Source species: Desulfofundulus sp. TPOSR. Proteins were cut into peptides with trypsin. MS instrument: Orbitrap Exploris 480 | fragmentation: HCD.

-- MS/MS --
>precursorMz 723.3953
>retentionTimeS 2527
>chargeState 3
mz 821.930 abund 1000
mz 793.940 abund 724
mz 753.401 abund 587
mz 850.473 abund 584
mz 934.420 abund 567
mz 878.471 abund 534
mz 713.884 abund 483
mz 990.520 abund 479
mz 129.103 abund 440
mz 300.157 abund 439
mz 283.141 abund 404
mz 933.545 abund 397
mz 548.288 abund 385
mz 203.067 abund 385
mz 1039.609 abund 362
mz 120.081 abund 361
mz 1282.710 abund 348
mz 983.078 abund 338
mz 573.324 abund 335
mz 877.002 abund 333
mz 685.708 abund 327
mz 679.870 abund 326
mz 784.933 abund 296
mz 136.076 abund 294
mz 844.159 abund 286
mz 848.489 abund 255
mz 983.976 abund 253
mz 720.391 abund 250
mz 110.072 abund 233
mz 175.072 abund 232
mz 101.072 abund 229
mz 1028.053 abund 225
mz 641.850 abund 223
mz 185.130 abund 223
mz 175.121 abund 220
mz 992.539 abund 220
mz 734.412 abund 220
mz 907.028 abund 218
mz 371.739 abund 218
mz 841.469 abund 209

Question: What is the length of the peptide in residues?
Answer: Its length is 19 residues.

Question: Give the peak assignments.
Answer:
- 175.121: y1
- 371.739: y7++
- 679.870: y12++
- 753.401: y13++
- 821.930: y14++
- 878.471: y15++
- 992.539: y17++
- 1028.053: y18++
- 185.130: b2
- 300.157: b3
- 101.072: immonium Q
- 110.072: immonium H
- 120.081: immonium F

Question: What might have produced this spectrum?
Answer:
* IADLLHFMQLEDAAGRLVR: confident, 99%